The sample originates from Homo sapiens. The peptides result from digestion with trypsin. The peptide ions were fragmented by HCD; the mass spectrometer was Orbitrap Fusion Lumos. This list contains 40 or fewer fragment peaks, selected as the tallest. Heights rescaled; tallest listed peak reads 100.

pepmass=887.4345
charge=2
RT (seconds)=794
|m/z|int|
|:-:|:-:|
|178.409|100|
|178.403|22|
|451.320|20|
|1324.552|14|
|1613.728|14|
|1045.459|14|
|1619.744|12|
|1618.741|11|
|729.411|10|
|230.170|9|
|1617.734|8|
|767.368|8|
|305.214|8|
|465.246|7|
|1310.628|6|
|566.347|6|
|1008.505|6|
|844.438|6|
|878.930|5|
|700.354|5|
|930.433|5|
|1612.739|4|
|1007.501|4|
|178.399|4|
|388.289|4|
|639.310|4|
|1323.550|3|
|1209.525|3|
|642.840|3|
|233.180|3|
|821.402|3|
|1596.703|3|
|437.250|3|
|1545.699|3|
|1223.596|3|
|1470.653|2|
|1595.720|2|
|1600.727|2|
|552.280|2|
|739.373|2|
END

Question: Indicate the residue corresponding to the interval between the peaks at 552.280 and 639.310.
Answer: It works out to 87.030, which fits serine (S) (residue mass 87.032).

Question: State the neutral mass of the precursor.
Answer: The m/z less the proton mass (1.00728), all multiplied by 2, is 1772.854 Da.

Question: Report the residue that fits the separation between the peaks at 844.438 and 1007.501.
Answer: Between the peaks lies a gap of 163.063, matching tyrosine (Y), for which the residue mass is 163.063.

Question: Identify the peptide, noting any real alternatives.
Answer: [TMTpro]-C[Carbamidomethyl]SSQYDYDK[TMTpro] (confidence 99%)

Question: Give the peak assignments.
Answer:
- 305.214: whole tag
- 437.250: a1
- 451.320: y1
- 465.246: b1
- 552.280: b2
- 566.347: y2
- 639.310: b3
- 729.411: y3
- 739.373: a4
- 767.368: b4
- 844.438: y4
- 930.433: b5
- 1007.501: y5
- 1008.505: y5 iso1
- 1045.459: b6
- 1323.550: b8

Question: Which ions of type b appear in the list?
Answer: b1, b2, b3, b4, b5, b6 and b8.

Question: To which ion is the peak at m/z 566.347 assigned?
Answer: m/z 566.347 is due to y2, that is, the last 2 residues (DK), charge 1+.

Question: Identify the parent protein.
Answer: Probable E3 ubiquitin-protein ligase HECTD4 (HECTD4, Q9Y4D8), residues 669 to 677.

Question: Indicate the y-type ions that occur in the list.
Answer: y1, y2, y3, y4 and y5.